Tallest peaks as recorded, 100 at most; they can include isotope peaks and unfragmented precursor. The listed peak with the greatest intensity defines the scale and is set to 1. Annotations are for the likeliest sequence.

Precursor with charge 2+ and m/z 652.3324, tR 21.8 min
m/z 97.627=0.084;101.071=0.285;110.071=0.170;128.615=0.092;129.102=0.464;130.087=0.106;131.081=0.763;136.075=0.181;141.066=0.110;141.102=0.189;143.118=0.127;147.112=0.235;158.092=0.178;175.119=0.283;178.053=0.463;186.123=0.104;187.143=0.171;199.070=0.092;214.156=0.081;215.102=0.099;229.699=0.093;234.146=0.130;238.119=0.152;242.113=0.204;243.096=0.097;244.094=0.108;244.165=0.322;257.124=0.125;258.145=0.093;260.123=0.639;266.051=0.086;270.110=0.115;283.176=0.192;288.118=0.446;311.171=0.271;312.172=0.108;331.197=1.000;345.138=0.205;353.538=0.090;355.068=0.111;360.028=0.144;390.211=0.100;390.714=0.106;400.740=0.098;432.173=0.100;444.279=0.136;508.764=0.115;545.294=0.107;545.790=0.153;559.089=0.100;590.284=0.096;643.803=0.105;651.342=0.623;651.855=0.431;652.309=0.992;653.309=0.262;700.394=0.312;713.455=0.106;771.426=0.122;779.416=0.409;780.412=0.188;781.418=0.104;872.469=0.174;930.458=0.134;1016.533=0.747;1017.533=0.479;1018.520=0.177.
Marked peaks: 147.112 = y1 +K; 234.146 = y2 +S; 331.197 = y3 +P; 444.279 = y4 +I; 700.394 = y7 +GAQ; 771.426 = y8 +A; 872.469 = y9 +T; 1016.533 = y11 +GS; 508.764 = y11(2+); 288.118 = b2 +(cam)-TE; 345.138 = b3 +G; 432.173 = b4 +S; 129.102 = y1-H2O; 130.087 = y1-NH3; 270.110 = b2-H2O; 131.081 = a1; 260.123 = a2; 643.803 = precursor-NH3(2+); 257.124 = internal GAQ; 101.071 = imm Q; 1017.533 = y11+i
Putative IDs:
1. (cam)-TEGSTAGAQIPSK (prob. 55%)
2. TE(cam)GSTAGAQIPSK (prob. 15%)
3. something unlisted (prob. 30%)
Same sequence; the site is what is uncertain.

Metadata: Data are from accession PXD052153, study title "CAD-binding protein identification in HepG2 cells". Organism(s): Homo sapiens. Sample conditions: strain: HepG2; material: cell lysate; genotype: stable expression of FLAG-tagged CAD; treatment: pull-down with bait FLAG-CAD; extract: anti-FLAG M2 affinity purification, on-bead tryptic digest. For digestion, trypsin was used. Fragment spectra were generated by HCD and measured on Q Exactive.